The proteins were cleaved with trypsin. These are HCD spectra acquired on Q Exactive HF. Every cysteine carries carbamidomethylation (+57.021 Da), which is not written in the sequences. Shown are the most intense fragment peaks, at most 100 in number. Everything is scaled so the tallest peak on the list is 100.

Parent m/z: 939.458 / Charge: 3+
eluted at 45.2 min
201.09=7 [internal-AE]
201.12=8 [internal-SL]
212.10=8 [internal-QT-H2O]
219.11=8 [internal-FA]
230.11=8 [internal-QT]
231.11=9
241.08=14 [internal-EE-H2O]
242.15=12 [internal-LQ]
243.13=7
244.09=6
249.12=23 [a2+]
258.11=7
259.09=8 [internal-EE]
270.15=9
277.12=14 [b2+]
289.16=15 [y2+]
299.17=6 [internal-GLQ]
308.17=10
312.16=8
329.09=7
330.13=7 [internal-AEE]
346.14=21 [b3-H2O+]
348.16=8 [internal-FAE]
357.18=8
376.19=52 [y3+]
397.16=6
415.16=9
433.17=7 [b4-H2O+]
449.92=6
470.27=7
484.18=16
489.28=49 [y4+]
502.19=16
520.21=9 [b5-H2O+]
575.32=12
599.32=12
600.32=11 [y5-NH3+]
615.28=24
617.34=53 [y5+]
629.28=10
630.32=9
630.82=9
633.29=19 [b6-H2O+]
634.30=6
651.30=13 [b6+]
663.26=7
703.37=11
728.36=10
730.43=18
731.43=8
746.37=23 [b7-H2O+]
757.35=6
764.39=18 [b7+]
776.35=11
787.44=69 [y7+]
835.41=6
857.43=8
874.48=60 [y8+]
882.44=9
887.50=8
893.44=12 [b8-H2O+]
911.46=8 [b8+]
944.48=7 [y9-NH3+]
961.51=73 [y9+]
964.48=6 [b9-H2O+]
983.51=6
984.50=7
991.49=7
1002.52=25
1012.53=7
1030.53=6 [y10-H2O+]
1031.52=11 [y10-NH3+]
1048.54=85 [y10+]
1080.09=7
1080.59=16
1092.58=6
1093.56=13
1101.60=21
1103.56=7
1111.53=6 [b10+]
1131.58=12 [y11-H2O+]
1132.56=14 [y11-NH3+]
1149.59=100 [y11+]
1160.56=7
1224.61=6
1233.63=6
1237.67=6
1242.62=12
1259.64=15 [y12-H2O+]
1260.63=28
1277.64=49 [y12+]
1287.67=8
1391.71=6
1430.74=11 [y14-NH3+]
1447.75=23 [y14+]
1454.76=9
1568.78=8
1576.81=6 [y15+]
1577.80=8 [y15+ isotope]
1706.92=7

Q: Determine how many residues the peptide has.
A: The peptide is 26 residues long.

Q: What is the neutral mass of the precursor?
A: 2815.352 Da, which is the difference m/z − 1.00728 multiplied by 3.

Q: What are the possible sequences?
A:
1) EFSSSLLFAEEEGLQTSSSGLQLSNR [0.99]

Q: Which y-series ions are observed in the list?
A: y2, y3, y4, y5, y7, y8, y9, y10, y11, y12, y14 and y15.

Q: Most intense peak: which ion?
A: At m/z 1149.59: y11+, corresponding to the last 11 residues (TSSSGLQLSNR), charge 1+.

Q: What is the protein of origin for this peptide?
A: Titin (A0A8D0P1X1), residues 3525 to 3550 (not unique: other genes encoding it, 13).